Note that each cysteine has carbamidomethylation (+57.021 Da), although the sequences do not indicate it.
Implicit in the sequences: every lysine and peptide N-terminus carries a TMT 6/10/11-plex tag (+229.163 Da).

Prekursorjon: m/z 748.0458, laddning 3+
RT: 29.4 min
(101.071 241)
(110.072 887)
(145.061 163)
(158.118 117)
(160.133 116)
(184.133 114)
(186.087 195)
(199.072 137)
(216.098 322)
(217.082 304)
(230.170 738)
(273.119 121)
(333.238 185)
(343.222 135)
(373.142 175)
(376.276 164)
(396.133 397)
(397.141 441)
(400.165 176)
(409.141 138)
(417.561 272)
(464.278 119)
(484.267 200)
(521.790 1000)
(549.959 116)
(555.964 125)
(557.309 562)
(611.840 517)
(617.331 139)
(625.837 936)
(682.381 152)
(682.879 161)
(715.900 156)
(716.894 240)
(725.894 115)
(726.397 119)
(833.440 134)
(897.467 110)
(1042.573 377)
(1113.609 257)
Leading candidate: RLLEGEDAHLSSQQASGQS, probability 0.90
Mods: only the fixed ones
Calculated mass: 2241.1188 Da
Matched intensity: 67%
Cleavages seen: 8 of 18
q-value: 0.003
Protein match: Keratin, type I cytoskeletal 16 (KRT16, P08779)
Species: Homo sapiens
Neutral mass: 2241.116 Da
Peak identities: 464.28 = b6++, 1042.57 = b7+, 521.79 = b7++, 1113.61 = b8+, 557.31 = b8++, 625.84 = b9++, 682.38 = b10++, 725.89 = b11++, 833.44 = b13++, 897.47 = b14++, 216.10 = y2-H2O+, 217.08 = y2-NH3+, 273.12 = y3-H2O+, 617.33 = b9-NH3++, 716.89 = b11-H2O++, 145.06 = internal-SG, 186.09 = internal-GQ, 101.07 = imm Q, 110.07 = imm H, 230.17 = intact tag, 682.88 = b10++ 13C, 726.40 = b11++ 13C

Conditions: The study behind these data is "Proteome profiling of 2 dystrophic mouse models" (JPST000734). Sample source (organism): Mus musculus. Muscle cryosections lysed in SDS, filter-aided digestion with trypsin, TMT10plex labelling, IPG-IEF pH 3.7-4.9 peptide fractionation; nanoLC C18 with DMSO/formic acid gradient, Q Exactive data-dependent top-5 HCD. Protease for the digest: trypsin. Spectra from Q Exactive, fragmentation method HCD.